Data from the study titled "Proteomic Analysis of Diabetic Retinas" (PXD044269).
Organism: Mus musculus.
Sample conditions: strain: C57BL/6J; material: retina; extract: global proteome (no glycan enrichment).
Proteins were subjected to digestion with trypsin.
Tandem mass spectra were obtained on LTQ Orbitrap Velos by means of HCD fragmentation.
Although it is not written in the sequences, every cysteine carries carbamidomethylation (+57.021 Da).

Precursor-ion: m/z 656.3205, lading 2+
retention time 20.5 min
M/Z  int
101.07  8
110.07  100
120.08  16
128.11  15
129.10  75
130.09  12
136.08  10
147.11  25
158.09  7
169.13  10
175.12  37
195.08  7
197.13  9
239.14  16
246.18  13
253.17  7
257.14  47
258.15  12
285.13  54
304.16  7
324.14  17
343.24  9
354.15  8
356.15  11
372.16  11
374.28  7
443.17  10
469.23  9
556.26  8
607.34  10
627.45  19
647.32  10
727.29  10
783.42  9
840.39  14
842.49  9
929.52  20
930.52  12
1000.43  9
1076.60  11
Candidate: unassigned